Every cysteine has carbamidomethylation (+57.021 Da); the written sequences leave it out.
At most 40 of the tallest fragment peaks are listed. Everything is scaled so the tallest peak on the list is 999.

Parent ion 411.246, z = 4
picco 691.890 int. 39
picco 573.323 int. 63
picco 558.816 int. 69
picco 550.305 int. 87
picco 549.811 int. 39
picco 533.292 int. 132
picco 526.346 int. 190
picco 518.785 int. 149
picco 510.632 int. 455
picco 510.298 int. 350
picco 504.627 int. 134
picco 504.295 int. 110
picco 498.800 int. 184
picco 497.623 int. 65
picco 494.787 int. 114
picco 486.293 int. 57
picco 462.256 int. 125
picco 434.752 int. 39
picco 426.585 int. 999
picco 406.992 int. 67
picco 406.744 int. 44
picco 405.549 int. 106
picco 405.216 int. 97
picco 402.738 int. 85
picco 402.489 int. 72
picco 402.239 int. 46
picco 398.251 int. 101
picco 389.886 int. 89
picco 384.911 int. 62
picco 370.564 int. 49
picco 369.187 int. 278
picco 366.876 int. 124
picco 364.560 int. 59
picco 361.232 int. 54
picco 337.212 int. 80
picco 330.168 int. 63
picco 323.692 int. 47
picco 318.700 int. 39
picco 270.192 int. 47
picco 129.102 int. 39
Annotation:
ion	m/z
y4	462.256
y5 +A	533.292
y6 2+ +L	323.692
y9 2+ +VDK	494.787
y10 2+ +Q	558.816
b2 +RL	270.192
b3 +Q	398.251
b4 +K	526.346
b7 2+ +QVD	434.752
b8 2+ +K	498.800
b9 3+ +L	370.564
b12 2+ +ASD	691.890
b13 3+ +K	504.295
y10-H2O 2+	549.811
y10-NH3 2+	550.305
b5-H2O 2+	318.700
parent-H2O 4+	406.744
parent-NH3 4+	406.992
b13 3+ isotope	504.627
Suggested sequence: RLQKQVDKLASDKL 99%
Formula: C71H128N22O22
Calculated monoisotopic mass: 1640.9574 Da
Share of listed intensity explained: 33%
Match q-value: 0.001
Protein match: Uncharacterized protein (CHLRE_06g282900v5, A8J246)
Location: 155-168
Peptide ends: one end was not made by the enzyme
Order taken from the database: R1-L2, V6-D7, S11-D12

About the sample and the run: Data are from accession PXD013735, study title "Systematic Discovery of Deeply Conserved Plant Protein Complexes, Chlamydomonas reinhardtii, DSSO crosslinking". The sample under study is from Chlamydomonas reinhardtii. Co-fractionation and crosslinking mass spectrometry to discover conserved protein complexes in Chlamydomonas reinhardtii. A native cell extract was separated by size exclusion chromatography. Each fraction was crosslinked with DSSO and digested with trypsin or chymotrypsin, and each digest was run twice. Experimental condition: run type: fraction series; strain: UTEX 90; material: whole-cell native extract; treatment: DSSO crosslinking (0.5 mM, 1 hour); extract: size exclusion chromatography fraction of native extract; fraction: SEC fraction 19. The protease used was chymotrypsin. The measurements used Orbitrap Fusion Lumos as the mass spectrometer and CID for fragmentation.